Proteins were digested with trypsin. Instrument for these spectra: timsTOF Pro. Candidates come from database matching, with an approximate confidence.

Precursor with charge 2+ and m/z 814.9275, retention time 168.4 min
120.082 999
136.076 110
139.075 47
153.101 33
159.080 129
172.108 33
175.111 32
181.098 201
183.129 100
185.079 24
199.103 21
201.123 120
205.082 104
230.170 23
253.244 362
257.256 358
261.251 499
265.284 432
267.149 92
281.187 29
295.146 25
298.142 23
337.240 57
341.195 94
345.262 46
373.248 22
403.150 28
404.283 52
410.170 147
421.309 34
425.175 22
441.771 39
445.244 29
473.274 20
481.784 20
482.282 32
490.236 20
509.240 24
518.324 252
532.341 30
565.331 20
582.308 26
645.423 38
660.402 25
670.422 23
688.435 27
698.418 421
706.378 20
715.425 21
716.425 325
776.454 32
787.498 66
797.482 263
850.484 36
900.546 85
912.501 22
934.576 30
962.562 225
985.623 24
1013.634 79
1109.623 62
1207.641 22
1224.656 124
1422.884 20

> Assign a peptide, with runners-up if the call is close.
1) [TMTpro]-VNPTVFFDISAD | 0.99

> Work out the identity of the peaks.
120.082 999 immonium F
136.076 110 ?
139.075 47 ?
153.101 33 ?
159.080 129 ?
172.108 33 ?
175.111 32 ?
181.098 201 ?
183.129 100 ?
185.079 24 ?
199.103 21 ?
201.123 120 int. TV
205.082 104 y2
230.170 23 ?
253.244 362 ?
257.256 358 ?
261.251 499 ?
265.284 432 ?
267.149 92 int. FF-CO
281.187 29 ?
295.146 25 int. FF
298.142 23 ?
337.240 57 ?
341.195 94 ?
345.262 46 ?
373.248 22 ?
403.150 28 ?
404.283 52 b1
410.170 147 int. FFD
421.309 34 ?
425.175 22 ?
441.771 39 ?
445.244 29 int. PTVF
473.274 20 ?
481.784 20 ?
482.282 32 ?
490.236 20 ?
509.240 24 int. VFFD
518.324 252 b2
532.341 30 ?
565.331 20 ?
582.308 26 ?
645.423 38 ?
660.402 25 ?
670.422 23 ?
688.435 27 a4
698.418 421 b4-H2O
706.378 20 ?
715.425 21 ?
716.425 325 b4
776.454 32 ?
787.498 66 ?
797.482 263 b5-H2O
850.484 36 ?
900.546 85 ?
912.501 22 ?
934.576 30 ?
962.562 225 b6
985.623 24 ?
1013.634 79 ?
1109.623 62 b7
1207.641 22 b8-NH3
1224.656 124 b8
1422.884 20 ?

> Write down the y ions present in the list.
y2.

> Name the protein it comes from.
Peptidyl-prolyl cis-trans isomerase A (PPIA, P14851), residues 2 to 13; number of other genes with the same peptide: 1.